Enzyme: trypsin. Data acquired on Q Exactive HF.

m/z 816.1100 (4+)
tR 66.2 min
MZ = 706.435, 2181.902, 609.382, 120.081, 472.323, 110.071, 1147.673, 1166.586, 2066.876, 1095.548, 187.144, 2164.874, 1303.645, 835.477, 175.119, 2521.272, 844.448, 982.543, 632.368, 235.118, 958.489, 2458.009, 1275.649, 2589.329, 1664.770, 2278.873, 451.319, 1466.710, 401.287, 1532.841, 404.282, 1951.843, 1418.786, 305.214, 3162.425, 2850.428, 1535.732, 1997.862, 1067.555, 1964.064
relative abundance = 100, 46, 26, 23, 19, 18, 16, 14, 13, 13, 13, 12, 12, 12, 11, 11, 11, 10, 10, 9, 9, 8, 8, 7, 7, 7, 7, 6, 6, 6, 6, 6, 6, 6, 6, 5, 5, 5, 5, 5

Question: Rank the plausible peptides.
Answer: [TMTpro]-VNNPDNHAHYS[Phospho]EGDDDDFEPHAIIR, probability 0.99

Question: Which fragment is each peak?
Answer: 110.071 = immonium H; 120.081 = immonium F; 175.119 = y(1); 235.118 = int(PH); 305.214 = tag ion; 401.287 = y(3); 404.282 = b(1); 472.323 = y(4); 609.382 = y(5); 632.368 = b(3); 706.435 = y(6); 835.477 = y(7); 844.448 = b(5); 958.489 = b(6); 982.543 = y(8); 1067.555 = a(7); 1095.548 = b(7); 1166.586 = b(8); 1275.649 = a(9); 1303.645 = b(9); 1466.710 = b(10); 1535.732 = b(11)-H3PO4; 1664.770 = b(12)-H3PO4; 1951.843 = b(15)-H3PO4; 1997.862 = y(17)-H3PO4; 2066.876 = b(16)-H3PO4; 2181.902 = b(17)-H3PO4; 2458.009 = b(19)-H3PO4

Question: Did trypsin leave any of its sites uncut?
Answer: There are none.